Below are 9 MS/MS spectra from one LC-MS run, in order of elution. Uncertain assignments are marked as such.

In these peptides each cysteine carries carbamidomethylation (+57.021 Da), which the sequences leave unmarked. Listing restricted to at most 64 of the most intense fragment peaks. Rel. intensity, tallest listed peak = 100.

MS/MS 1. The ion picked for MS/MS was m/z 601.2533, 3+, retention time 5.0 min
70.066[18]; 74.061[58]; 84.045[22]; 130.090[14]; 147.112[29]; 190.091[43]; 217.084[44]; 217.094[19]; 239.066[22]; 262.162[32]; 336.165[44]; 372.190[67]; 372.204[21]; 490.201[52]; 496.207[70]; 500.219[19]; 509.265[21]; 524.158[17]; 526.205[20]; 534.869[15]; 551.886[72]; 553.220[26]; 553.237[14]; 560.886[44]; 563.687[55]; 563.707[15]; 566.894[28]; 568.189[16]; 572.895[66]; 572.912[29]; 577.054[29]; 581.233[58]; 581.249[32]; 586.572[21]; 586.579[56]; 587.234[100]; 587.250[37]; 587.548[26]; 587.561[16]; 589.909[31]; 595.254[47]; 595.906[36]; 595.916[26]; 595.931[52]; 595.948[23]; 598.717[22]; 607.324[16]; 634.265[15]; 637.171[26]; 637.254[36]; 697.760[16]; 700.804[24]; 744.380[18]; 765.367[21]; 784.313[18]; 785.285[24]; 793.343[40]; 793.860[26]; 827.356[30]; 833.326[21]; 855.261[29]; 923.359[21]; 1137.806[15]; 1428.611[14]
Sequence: none found
Observed mass: 1800.738 Da

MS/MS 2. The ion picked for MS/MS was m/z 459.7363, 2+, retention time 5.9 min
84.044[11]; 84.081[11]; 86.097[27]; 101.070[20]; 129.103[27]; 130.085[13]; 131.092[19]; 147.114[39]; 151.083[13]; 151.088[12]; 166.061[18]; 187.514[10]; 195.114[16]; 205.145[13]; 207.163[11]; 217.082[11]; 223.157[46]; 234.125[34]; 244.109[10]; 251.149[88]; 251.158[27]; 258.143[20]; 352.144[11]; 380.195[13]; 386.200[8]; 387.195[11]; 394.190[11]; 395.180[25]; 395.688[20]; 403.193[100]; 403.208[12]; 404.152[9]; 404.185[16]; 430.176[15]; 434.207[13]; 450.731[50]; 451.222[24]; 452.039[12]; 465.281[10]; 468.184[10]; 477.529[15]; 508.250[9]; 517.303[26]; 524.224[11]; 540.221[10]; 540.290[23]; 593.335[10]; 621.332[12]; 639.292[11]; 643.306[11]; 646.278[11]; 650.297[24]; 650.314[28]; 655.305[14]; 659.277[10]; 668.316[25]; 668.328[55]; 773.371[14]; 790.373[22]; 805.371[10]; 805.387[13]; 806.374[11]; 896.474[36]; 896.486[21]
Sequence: LHELQEK, carrying a sodium ion in place of a proton (+21.982 Da) at an undetermined site (prob. 0.90)
From protein: Apolipoprotein A-I (APOA1, P02647) | Observed mass: 917.458 Da
Peak labels:
147.114 → y1
668.328 → y5
805.387 → y6
403.193 → y6^2
251.149 → b2
380.195 → b3
621.332 → b5
129.103 → y1-18
130.085 → y1-17
650.314 → y5-18
394.190 → y6-18^2
223.157 → a2
450.731 → precursor-18^2
451.222 → precursor-17^2
84.044 → immonium E-18
84.081 → immonium K-17
86.097 → immonium L/I
101.070 → immonium Q

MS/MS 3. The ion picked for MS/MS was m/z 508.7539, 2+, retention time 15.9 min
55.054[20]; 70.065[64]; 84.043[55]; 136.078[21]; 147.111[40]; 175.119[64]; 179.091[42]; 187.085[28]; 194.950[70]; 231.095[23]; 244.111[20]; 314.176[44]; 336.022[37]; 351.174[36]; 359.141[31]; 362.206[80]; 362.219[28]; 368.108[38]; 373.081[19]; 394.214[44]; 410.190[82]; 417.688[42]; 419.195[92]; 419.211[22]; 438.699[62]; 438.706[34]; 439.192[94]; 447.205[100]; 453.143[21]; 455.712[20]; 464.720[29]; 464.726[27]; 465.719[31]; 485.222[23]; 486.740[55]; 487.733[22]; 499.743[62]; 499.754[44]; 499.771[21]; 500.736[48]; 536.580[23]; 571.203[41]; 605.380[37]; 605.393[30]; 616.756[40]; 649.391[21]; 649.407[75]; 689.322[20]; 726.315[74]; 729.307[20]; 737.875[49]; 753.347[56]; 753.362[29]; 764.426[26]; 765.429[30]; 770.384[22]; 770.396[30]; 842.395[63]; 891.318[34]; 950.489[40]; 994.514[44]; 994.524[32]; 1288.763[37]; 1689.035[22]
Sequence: no peptide assigned
Observed mass: 1015.493 Da

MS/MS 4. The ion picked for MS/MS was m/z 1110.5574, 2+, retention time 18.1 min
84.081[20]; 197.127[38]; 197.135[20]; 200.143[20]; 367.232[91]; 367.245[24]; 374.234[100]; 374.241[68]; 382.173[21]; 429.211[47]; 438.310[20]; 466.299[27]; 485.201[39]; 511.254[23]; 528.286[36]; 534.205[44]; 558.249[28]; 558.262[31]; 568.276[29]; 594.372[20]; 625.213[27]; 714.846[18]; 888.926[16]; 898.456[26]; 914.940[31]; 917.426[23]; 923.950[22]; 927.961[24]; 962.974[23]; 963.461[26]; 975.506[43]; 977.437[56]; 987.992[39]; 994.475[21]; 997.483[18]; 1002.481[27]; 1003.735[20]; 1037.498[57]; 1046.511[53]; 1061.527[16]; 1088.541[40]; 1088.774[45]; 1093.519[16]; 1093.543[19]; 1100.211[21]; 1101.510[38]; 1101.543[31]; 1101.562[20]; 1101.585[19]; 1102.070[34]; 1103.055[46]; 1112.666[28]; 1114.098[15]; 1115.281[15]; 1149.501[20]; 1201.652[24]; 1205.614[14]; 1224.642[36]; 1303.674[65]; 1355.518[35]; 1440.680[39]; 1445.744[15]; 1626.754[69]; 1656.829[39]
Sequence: VPVAVQGEDTVQSLTQGDGVAK and a sodium ion in place of a proton (+21.982 Da), position not fixed by the fragments (prob. 0.90)
From protein: Complement C3 (C3, P01024) | Observed mass: 2219.100 Da
Peak labels:
374.241 → y4
511.254 → y5
568.276 → y6
997.483 → y10
1224.642 → y12
1440.680 → y14
1626.754 → y16
962.974 → y19^2
197.127 → b2
367.232 → b4
466.299 → b5
594.372 → b6
1205.614 → b12-18
438.310 → a5
1101.562 → precursor-18^2
84.081 → immonium K-17
1102.070 → precursor-18^2 iso1

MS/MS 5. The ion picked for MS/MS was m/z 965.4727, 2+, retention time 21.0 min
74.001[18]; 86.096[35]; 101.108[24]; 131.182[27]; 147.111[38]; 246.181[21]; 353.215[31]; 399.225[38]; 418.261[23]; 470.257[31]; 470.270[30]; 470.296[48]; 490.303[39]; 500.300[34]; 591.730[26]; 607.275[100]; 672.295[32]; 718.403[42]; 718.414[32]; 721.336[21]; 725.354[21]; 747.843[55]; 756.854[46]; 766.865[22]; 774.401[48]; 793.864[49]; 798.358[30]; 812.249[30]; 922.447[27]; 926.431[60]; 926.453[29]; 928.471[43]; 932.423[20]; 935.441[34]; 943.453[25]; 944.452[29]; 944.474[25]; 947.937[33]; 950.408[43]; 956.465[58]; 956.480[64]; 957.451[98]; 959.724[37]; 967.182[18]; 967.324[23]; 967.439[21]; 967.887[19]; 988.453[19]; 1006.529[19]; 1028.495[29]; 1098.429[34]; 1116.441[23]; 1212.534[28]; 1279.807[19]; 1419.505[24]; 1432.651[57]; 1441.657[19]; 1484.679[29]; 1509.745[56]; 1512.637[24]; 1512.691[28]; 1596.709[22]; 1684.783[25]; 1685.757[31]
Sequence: AVLDVFEEGTEASAATAVK plus a sodium ion in place of a proton (+21.982 Da), site not determined (prob. 0.40)
Observed mass: 1928.931 Da
Peak labels:
147.111 → y1
246.181 → y2
418.261 → y4
718.414 → y8
1432.651 → y14
399.225 → b4
774.401 → b7
1212.534 → b11
1441.657 → b14
1512.691 → b15
1684.783 → b17
1484.679 → a15
956.465 → precursor-18^2
86.096 → immonium L/I
101.108 → immonium K

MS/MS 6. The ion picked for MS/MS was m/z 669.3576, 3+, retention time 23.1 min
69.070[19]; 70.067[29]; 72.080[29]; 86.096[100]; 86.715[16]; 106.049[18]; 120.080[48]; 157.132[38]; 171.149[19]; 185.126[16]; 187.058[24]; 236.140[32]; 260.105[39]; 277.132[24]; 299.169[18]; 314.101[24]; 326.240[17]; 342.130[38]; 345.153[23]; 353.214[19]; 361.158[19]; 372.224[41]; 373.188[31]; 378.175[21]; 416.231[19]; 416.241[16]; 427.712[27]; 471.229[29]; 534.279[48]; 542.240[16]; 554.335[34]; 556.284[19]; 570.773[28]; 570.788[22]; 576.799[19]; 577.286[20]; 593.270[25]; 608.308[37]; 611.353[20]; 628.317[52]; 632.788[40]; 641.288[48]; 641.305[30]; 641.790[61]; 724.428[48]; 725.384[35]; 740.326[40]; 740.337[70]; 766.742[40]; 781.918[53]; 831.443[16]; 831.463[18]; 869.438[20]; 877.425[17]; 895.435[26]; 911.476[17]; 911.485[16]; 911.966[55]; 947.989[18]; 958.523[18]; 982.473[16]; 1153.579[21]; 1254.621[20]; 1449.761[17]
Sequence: IACVLPVLMDGIQSHPQK (prob. 0.55)
Observed mass: 2005.051 Da
Peak labels:
372.224 → y3
570.773 → y10^2
1449.761 → y13
725.384 → y13^2
781.918 → y14^2
831.463 → y15^2
911.476 → y16^2
185.126 → b2
345.153 → b3
157.132 → a2
299.169 → int(GIQ)
373.188 → int(CVL)
70.067 → immonium P
72.080 → immonium V
86.096 → immonium L/I

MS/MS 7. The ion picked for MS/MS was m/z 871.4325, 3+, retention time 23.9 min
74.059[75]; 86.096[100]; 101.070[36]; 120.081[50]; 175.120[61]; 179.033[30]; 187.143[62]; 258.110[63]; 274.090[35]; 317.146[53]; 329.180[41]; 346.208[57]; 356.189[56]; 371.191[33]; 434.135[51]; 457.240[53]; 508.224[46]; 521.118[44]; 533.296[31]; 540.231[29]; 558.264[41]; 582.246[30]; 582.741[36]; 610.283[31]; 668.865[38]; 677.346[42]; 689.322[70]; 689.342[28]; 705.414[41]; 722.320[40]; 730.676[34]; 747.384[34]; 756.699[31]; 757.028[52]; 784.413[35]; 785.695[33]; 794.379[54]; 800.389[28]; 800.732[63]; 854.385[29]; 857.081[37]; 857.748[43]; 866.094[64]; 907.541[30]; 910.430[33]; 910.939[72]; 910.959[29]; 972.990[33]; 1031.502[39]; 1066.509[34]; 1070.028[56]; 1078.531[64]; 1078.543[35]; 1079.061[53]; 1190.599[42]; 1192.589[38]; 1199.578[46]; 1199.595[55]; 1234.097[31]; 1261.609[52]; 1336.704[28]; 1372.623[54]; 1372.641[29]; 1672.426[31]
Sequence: TLNQPDSQLQLTTGNGLFLSEGLK + a calcium ion in place of two protons (+37.947 Da) (site open) (prob. 0.35)
Observed mass: 2611.276 Da
Peak labels:
533.296 → y5
1336.704 → y13
668.865 → y13^2
1078.531 → y20^2
1199.578 → y22^2
329.180 → b3
457.240 → b4
1070.028 → y20-17^2
1190.599 → y22-18^2
187.143 → a2
74.059 → immonium T
86.096 → immonium L/I
101.070 → immonium Q
120.081 → immonium F

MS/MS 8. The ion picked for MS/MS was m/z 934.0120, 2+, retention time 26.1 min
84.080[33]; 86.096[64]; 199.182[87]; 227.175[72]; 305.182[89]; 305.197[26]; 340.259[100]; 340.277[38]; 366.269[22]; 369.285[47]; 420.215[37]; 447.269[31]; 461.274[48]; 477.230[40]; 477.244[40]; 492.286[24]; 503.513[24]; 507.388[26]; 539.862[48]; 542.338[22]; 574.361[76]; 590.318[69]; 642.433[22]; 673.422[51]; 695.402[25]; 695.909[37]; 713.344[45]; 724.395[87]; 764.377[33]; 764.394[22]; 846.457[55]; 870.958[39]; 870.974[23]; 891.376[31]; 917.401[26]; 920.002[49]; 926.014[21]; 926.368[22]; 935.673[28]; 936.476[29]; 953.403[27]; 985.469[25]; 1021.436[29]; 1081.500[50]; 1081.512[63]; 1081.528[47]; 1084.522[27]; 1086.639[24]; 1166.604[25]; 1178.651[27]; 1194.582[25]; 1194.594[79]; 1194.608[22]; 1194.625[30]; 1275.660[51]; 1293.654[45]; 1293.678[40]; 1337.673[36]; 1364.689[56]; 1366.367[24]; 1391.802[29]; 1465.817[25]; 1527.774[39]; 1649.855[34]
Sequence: LLIYAVLPTGDVIGDSAK with a sodium ion in place of a proton (+21.982 Da); the site is not settled (prob. 0.90)
From protein: Alpha-2-macroglobulin (A2M, P01023) | Observed mass: 1866.009 Da
Peak labels:
305.182 → y3
420.215 → y4
477.230 → y5
590.318 → y6
1081.512 → y11
1194.594 → y12
1293.678 → y13
1364.689 → y14
1527.774 → y15
764.394 → y15^2
227.175 → b2
340.259 → b3
574.361 → b5
673.422 → b6
1178.651 → b11
1649.855 → b16
1275.660 → y13-18
199.182 → a2
461.274 → int(LIYA)
84.080 → immonium K-17
86.096 → immonium L/I

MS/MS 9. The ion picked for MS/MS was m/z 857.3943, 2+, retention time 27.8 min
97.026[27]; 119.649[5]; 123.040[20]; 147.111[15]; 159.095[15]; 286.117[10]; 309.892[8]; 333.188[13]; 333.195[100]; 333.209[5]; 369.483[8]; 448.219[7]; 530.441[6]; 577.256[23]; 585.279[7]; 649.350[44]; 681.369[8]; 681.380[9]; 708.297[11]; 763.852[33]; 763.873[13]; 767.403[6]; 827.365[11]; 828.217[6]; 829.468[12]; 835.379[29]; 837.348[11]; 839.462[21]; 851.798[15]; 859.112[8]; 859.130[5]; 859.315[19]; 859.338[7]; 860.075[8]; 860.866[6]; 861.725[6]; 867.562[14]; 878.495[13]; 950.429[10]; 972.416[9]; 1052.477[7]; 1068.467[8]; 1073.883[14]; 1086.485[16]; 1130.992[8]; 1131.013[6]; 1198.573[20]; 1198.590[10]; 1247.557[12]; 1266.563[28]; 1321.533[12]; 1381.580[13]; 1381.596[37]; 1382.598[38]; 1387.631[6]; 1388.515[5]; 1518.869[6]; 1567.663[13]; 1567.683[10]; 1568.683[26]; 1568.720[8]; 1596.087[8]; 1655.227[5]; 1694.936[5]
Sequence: MGPTELLIEMEDWK and a sodium ion in place of a proton (+21.982 Da), position not fixed by the fragments (prob. 0.90)
From protein: Fibrinogen beta chain (FGB, P02675) | Observed mass: 1712.774 Da
Peak labels:
147.111 → y1
333.195 → y2
448.219 → y3
577.256 → y4
708.297 → y5
859.338 → y6
972.416 → y7
1198.573 → y9
286.117 → b3
1266.563 → b11
1381.596 → b12
1567.683 → b13
1068.467 → y8-17
1382.598 → b12 iso1

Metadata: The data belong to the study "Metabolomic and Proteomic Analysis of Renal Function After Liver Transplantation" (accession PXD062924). Source species: Homo sapiens. Serum from liver transplant recipients with normal or impaired kidney function after transplantation, plus one patient whose kidney function recovered, was profiled by untargeted metabolomics and proteomics at 2 and 5 weeks post-transplant. The runs deposited here are repeated iterative MS/MS acquisitions of a pooled, albumin and immunoglobulin depleted serum digest used for peptide identification. Serum digested with EasyPep kit; pooled serum depleted of HSA/immunoglobulin; reversed-phase AdvanceBio peptide mapping column, 0.1% formic acid/acetonitrile 51 min gradient; Agilent Q-TOF 6546, positive ESI, iterative MS/MS on pooled sample. Conditions of this sample: run type: pooled QC; method: iterative MS/MS, 4 µl injection, HSA/immunoglobulin depleted. Digestion of the proteins employed trypsin. The experiment used CID for fragmentation.